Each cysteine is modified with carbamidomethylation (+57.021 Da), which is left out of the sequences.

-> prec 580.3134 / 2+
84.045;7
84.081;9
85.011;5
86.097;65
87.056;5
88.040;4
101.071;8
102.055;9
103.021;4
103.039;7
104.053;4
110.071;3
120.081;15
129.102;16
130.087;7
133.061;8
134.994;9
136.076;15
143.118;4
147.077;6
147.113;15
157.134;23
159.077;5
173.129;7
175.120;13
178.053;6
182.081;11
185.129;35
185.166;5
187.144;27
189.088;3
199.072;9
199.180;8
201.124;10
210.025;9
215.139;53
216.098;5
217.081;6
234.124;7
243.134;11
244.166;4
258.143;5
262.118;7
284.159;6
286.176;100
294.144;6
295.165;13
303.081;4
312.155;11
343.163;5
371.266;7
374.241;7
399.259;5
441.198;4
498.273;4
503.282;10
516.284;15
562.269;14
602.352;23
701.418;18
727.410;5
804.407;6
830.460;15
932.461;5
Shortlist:
- ESIEVVENIK | secure, 99%
Mods: none
Chemical formula: C50H86N12O19
Calculated monoisotopic mass: 1158.6132 Da
Intensity explained: 31%
Cleavages seen: 7 of 9
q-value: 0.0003
Organism: Saccharomyces cerevisiae
Observed mass: 1158.612 Da
Order not shown by the fragments: E1-S2, N8-I9
Matched peaks: 147.11 is y1 | 374.24 is y3 | 503.28 is y4 | 602.35 is y5 | 701.42 is y6 | 830.46 is y7 | 217.08 is b2 | 129.10 is y1-H2O | 130.09 is y1-NH3 | 199.07 is b2-H2O | 312.16 is b3-H2O | 441.20 is b4-H2O | 102.06 is a1 | 189.09 is a2 | 343.16 is int(VEN) | 84.05 is imm(E-H2O) | 84.08 is imm(K-NH3) | 86.10 is imm(L/I) | 87.06 is imm(N)

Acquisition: Species listed for the study: Chlamydomonas reinhardtii and Saccharomyces cerevisiae. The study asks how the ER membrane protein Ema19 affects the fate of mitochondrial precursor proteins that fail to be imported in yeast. Experimental condition: material: cell lysate; medium: full medium with 2% glucose; extract: GFP-Trap co-immunoprecipitation, on-bead tryptic digest. The protease here was trypsin. These spectra were measured on Q Exactive HF. Peaks come from MaxQuant's processed lists, in which most multiply charged fragments are given as 1+.